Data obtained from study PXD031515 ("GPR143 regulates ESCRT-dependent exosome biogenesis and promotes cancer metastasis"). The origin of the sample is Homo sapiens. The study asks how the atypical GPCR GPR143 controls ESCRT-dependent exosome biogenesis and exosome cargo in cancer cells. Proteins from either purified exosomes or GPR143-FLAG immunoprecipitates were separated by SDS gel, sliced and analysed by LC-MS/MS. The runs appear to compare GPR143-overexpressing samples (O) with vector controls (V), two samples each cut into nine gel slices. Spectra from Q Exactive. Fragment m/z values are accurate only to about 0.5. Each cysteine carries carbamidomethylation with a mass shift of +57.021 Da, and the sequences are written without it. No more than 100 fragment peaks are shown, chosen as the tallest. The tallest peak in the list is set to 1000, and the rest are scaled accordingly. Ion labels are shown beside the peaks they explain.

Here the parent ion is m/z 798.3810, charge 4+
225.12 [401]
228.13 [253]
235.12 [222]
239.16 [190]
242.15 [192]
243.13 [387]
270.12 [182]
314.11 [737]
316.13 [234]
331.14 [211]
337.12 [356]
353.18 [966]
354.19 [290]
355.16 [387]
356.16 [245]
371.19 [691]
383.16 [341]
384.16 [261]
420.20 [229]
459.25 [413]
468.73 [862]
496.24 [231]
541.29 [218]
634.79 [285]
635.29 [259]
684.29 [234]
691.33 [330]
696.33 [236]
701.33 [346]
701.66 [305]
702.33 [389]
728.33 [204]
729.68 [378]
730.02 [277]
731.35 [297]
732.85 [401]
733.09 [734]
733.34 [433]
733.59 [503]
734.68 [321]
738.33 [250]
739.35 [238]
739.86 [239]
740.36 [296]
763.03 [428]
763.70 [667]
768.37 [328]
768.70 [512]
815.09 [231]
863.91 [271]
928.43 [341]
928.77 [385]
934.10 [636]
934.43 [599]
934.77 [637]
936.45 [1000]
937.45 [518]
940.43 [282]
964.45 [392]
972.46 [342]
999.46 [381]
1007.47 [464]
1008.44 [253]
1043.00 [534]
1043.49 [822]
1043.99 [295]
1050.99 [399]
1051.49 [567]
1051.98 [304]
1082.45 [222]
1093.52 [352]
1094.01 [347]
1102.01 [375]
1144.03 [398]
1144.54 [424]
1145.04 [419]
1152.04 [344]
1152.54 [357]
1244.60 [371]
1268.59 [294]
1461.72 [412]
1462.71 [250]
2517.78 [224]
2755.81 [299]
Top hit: unknown